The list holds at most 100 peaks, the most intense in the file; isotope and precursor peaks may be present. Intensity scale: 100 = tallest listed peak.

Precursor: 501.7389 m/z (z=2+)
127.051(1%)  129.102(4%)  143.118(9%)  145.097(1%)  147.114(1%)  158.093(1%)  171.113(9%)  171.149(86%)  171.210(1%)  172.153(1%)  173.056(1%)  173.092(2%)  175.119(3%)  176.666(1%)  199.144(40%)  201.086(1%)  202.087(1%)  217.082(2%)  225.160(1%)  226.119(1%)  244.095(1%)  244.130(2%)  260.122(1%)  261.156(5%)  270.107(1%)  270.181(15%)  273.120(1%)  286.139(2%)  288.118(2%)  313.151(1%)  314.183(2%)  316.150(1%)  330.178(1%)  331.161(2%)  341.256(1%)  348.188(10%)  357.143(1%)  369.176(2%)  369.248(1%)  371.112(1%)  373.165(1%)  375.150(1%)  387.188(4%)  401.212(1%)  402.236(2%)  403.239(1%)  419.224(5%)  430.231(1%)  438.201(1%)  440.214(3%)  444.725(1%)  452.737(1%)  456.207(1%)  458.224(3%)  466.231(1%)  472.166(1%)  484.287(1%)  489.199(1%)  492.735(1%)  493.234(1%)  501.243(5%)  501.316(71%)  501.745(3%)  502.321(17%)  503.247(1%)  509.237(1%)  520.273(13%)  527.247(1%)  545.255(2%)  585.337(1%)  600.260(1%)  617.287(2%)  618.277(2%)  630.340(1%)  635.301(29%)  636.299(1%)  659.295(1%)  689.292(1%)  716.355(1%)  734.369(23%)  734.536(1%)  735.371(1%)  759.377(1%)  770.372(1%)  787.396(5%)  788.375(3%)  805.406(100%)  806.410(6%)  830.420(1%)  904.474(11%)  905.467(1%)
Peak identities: 147.114 y1 +K | 402.236 y4 +PGT | 630.340 y6 +EV | 759.377 y7 +E | 830.420 y8 +A | 173.056 b2 +GD | 244.095 b3 +A | 129.102 y1-H2O | 492.735 precursor-H2O 2+ | 403.239 y4 13C | 493.234 precursor-H2O 2+ 13C
Candidate: GDAEEVPGTK
Estimated probability: 0.50
Next best: AVDGEEPSAK (prob. 0.05)
Different peptides fit this precursor.
Measured neutral mass: 1001.463 Da

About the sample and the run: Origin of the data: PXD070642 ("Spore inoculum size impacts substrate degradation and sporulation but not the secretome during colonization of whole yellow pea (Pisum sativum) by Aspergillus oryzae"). Organisms in this study: Lathyrus oleraceus and Aspergillus oryzae RIB40. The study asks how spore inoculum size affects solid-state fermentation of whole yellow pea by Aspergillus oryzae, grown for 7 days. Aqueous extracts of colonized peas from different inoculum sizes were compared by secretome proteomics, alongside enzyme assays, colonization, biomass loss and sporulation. Recorded for this sample: material: aqueous extract of colonized pea; time: 7 days; medium: whole yellow pea (solid-state fermentation). Digestion: trypsin. Which instrument? Orbitrap Exploris 480.